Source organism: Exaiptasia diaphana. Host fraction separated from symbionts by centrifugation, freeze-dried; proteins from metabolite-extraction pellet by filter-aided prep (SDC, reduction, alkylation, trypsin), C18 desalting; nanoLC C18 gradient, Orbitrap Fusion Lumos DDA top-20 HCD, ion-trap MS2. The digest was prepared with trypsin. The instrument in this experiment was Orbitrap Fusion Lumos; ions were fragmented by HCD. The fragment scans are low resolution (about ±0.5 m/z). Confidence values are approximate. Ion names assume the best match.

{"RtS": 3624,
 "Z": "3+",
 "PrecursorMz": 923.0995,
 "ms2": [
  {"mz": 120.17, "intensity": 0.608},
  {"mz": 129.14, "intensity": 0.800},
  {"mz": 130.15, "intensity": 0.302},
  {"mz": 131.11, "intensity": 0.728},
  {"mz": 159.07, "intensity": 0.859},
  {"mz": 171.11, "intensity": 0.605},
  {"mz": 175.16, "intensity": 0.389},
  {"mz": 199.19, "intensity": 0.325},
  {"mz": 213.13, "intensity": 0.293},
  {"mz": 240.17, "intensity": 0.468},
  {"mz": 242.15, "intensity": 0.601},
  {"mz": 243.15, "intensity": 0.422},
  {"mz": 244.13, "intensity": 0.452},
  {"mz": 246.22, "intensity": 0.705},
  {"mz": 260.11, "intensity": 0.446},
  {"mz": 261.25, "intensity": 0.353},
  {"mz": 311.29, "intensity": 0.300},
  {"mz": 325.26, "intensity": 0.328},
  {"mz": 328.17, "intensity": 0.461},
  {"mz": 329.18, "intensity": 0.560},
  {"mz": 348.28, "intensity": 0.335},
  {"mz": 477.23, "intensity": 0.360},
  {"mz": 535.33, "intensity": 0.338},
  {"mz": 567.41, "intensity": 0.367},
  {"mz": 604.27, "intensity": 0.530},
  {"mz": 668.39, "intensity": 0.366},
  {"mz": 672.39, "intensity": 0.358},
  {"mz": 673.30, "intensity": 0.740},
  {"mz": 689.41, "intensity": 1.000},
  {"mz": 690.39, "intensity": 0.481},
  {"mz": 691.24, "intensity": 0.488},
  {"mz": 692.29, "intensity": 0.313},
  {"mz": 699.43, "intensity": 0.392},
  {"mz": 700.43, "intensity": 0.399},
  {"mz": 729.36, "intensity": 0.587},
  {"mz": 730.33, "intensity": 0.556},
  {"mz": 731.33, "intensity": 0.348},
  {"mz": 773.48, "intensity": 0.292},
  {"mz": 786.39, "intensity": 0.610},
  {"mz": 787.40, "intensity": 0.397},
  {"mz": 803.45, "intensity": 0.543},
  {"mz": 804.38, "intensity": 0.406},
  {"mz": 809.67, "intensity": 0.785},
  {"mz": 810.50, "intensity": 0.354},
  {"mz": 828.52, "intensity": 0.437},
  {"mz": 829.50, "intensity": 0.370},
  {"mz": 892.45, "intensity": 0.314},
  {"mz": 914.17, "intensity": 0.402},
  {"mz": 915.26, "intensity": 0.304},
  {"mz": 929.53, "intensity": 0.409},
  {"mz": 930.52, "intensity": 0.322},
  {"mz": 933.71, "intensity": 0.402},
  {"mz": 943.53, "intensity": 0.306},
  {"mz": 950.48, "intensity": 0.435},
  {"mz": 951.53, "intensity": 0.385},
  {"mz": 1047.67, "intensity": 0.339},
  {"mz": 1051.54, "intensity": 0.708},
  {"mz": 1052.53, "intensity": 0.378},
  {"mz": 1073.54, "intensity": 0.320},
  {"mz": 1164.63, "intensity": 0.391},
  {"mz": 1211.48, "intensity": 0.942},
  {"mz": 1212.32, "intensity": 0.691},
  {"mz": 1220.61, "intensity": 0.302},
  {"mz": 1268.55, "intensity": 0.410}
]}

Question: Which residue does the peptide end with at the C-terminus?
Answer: It is lysine (K).

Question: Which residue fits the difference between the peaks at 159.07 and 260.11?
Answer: Subtraction gives 101.04, which matches the residue mass of threonine (T) (101.05).

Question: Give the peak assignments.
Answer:
- y2, 261.25
- y3, 348.28
- y4, 477.23
- y6, 689.41
- y7, 803.45
- y9, 1051.54
- y10, 1164.63
- y14(2+), 809.67
- y18(2+), 1047.67
- y21(2+), 1211.48
- b2, 159.07
- b3, 260.11
- y1-H2O, 129.14
- a2, 131.11
- y8 or b9, 950.48
- immonium F, 120.17
- y6 iso1, 690.39
- y9 iso1, 1052.53

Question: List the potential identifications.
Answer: {"SATSPDDFESIPVKELTFNPDESNK": "99%"}

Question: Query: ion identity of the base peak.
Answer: The peak at m/z 689.41 comes from y6, that is, the last 6 residues (PDESNK), charge 1+.

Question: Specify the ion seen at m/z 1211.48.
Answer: m/z 1211.48 is labelled y21(2+), which refers to the last 21 residues (PDDFESIPVKELTFNPDESNK), charge 2+.

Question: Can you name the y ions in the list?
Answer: y2, y3, y4, y6, y7, y9, y10, y14, y18 and y21.